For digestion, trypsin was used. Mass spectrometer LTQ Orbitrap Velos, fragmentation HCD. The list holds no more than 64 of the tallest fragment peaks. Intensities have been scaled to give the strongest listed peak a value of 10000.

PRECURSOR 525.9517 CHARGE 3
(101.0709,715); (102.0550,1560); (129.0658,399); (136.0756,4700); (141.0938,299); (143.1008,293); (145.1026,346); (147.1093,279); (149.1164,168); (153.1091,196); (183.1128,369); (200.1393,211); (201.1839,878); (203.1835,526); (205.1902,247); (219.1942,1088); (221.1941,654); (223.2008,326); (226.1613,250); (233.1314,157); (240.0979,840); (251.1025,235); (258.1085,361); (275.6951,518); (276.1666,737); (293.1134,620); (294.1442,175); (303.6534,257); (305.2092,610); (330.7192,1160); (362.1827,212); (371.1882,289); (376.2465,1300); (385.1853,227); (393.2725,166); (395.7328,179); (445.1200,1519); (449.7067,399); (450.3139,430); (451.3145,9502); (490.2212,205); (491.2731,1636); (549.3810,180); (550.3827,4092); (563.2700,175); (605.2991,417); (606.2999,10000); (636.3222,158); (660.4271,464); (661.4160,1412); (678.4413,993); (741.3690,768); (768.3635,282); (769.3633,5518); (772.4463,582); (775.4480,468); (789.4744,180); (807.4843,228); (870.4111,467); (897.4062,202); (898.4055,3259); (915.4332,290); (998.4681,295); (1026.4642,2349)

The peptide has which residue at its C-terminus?
Lysine, i.e. K.

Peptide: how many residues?
8 residues.

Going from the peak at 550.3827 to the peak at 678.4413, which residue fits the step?
The distance between the peaks is 128.0586, which fits the residue mass of glutamine (Q), 128.0586.

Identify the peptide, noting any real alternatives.
- [+304.2054]-ADDYEQVK[+304.2054] (almost certain)

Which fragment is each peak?
imm(Q) 101.0709, imm(E) 102.0550, imm(Y) 136.0756, y1²⁺ 226.1613, internal-EQ-H2O 240.0979, internal-EQ 258.1085, y2²⁺ 275.6951, internal-YE 293.1134, intact tag 305.2092, b1 376.2465, y4-NH3²⁺ 395.7328, y1 451.3145, b2 491.2731, y2 550.3827, b3 606.2999, y3-H2O 660.4271, y3-NH3 661.4160, y3 678.4413, a4 741.3690, b4 769.3633, y4-H2O 789.4744, y4 807.4843, a5 870.4111, b5 898.4055, a6 998.4681, b6 1026.4642

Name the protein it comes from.
ATPase H+ transporting V0 subunit D1 (Atp6v0d1, F7FFW7, Rattus norvegicus), residues 320 to 327.

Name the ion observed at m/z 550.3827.
The ion at m/z 550.3827 is y2, corresponding to the last 2 residues (VK), charge 1+.